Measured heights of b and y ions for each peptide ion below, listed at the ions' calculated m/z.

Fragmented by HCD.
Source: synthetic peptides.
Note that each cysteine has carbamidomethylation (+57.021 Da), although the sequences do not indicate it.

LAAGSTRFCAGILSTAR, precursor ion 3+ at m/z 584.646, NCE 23
175.119|1[y1] 185.128|27[b2] 246.156|1[y2]
256.166|4[b3] 274.164|1[y5++] 313.187|1[b4]
329.188|1[b7++] 330.706|1[y6++] 347.204|1[y3]
359.216|1[y7++] 400.219|1[b5] 402.722|1[b8++]
434.236|8[y4] 474.750|1[y9++] 482.737|2[b9++]
501.267|1[b6] 518.256|2[b10++] 546.766|4[b11++]
547.320|11[y5] 603.308|4[b12++] 626.335|1[y11++]
657.368|1[b7] 659.850|1[b13++] 660.404|1[y6]
676.859|4[y12++] 703.366|1[b14++] 717.425|3[y7]
720.375|6[y13++] 748.886|27[y14++] 784.404|100[y15++]
788.462|2[y8] 804.436|1[b8] 819.923|25[y16++]
948.493|1[y9] 964.467|1[b9] 1035.504|1[b10]
1092.526|2[b11] 1095.562|1[y10] 1205.609|1[b12]

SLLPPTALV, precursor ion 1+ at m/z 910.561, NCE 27
201.123|1[b2] 314.207|1[b3] 411.260|2[b4]
500.308|2[y5] 597.361|100[y6] 609.361|2[b6]
680.398|9[b7] 710.445|5[y7] 793.482|6[b8]

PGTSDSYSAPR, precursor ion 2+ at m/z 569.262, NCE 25
155.081|68[b2] 175.119|8[y1] 256.129|48[b3]
272.172|36[y2] 297.156|14[y5++] 343.161|17[b4]
343.209|16[y3] 430.241|39[y4] 458.188|84[b5]
492.225|7[y9++] 520.736|6[y10++] 545.220|8[b6]
593.304|38[y5] 680.336|100[y6] 708.284|11[b7]
795.363|55[y7] 866.353|11[b9] 882.395|66[y8]
983.443|55[y9] 1040.464|84[y10]